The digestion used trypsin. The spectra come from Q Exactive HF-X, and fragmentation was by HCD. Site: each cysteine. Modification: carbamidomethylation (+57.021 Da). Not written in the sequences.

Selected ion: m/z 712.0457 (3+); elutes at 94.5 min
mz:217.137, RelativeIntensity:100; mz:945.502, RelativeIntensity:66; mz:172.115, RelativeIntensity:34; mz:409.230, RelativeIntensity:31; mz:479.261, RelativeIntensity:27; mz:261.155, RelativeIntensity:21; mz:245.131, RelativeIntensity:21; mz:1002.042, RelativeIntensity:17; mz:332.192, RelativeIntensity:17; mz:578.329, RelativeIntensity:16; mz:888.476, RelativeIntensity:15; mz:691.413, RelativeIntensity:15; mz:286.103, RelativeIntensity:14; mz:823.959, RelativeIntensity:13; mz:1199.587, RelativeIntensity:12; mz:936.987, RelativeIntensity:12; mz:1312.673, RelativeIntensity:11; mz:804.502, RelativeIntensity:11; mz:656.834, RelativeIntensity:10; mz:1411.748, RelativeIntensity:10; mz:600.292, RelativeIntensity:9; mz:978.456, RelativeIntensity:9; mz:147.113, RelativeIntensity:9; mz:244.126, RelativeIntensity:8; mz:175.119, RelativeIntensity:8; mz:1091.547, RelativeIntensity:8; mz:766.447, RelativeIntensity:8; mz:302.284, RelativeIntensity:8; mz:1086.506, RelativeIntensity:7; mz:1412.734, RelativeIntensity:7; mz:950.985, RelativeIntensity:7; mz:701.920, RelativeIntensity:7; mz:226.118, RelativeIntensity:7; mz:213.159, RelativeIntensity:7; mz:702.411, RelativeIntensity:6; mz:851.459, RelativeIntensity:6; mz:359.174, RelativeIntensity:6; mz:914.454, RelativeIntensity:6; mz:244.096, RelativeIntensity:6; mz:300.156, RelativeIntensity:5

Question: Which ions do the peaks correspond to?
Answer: 147.113 y1; 261.155 y2; 332.192 y3; 479.261 y4; 578.329 y5; 691.413 y6; 804.502 y7; 701.920 y12^2; 766.447 y13^2; 823.959 y14^2; 888.476 y15^2; 945.502 y16^2; 1002.042 y17^2; 245.131 b2; 359.174 b3; 244.126 y2-NH3; 936.987 y16-NH3^2; 217.137 a2; 213.159 int. LV

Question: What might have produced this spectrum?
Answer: MLNEDELRESILLVFANK (high, 99%)

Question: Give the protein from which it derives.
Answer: ADP-ribosylation factor (Arf1, D7FGX4), residues 110 to 127.

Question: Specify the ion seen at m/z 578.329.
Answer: Peak m/z 578.329 -> y5: the last 5 residues (VFANK), charge 1+.

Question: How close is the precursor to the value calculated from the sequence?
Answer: Against the calculated m/z of 712.0453, the error is +0.6 ppm.